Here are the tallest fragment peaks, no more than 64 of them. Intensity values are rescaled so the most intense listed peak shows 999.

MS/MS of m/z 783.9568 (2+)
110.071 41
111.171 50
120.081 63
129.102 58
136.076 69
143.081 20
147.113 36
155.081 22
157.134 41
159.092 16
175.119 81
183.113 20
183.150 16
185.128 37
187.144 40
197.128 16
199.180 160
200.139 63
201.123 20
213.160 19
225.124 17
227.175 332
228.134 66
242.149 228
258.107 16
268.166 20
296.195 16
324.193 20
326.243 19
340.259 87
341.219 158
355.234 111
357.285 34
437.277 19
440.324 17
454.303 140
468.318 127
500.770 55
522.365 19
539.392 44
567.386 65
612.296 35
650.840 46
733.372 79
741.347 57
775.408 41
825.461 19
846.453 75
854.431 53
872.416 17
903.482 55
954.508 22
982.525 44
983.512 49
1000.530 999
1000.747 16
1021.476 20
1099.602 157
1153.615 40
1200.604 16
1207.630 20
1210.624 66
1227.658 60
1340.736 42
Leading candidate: ILIQVPGIGSAEELK
ID confidence: high, 99%
Formula: C71H123N17O22; Theoretical neutral mass: 1565.9029 Da; Error: -2.4 ppm; Backbone bonds with an ion: 8 of 14; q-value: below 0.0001; Protein match: Protein translocase subunit SecD (secD, A1B1X3); Position in protein: 215-229; Organism: Paracoccus denitrificans
Fragment matches:
| m/z | ion |
|---|---|
| 129.10 | y1-H2O |
| 147.11 | y1 |
| 155.08 | internal-PG |
| 197.13 | internal-VP |
| 199.18 | a2 |
| 200.14 | internal-QV-CO |
| 227.18 | b2 |
| 228.13 | internal-QV |
| 242.15 | internal-IQ |
| 268.17 | internal-PGI |
| 340.26 | b3 |
| 341.22 | internal-IQV |
| 355.23 | internal-LIQ |
| 440.32 | a4 |
| 454.30 | internal-LIQV |
| 468.32 | b4 |
| 500.77 | y10 2+ |
| 539.39 | a5 |
| 567.39 | b5 |
| 733.37 | y7 |
| 846.45 | y8 |
| 903.48 | y9 |
| 982.53 | y10-H2O |
| 983.51 | y10-NH3 |
| 1000.53 | y10 |
| 1099.60 | y11 |
| 1210.62 | y12-NH3 |
| 1227.66 | y12 |
| 1340.74 | y13 |

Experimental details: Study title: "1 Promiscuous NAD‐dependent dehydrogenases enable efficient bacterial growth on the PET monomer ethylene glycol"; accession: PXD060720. Biological source: Paracoccus denitrificans SD1. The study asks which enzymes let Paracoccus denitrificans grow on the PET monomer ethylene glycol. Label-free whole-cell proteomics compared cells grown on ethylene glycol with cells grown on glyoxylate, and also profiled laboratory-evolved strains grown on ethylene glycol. The proteins underwent trypsin digestion. Setup: Orbitrap Exploris 480, HCD.